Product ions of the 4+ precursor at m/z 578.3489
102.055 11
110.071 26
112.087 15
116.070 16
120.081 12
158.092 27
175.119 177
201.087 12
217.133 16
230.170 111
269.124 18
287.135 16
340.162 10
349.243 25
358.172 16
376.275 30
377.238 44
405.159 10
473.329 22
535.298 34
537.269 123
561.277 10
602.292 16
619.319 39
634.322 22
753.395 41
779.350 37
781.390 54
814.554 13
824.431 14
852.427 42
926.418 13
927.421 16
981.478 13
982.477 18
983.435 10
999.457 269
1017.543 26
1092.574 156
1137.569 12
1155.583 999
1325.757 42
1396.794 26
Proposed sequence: (tmt)-GLGK(tmt)PGGQGDAIQLSPK(tmt)
How sure: 90%
Chemical formula: C94[13C]12H179N24[15N]3O29 | Monoisotopic mass: 2309.3676 Da | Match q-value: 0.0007 | Residues whose order the peaks leave open: G1-K4, P5-D10, I12-S15
Matched peaks: whole tag at 230.17, y1+ at 376.28, y2+ at 473.33, b4+ at 814.55, b10+ at 1325.76, b11+ at 1396.79

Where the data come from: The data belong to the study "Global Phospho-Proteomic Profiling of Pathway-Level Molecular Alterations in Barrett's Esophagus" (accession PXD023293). Sample from Homo sapiens. The sample: material: esophageal biopsy; multiplexed: Barrett's esophagus, paired adjacent normal and non-Barrett's control biopsies. Cleavage enzyme: trypsin. MS/MS acquired on Q Exactive HF-X. Charge deconvolution was applied to those fragments whose charge was readable.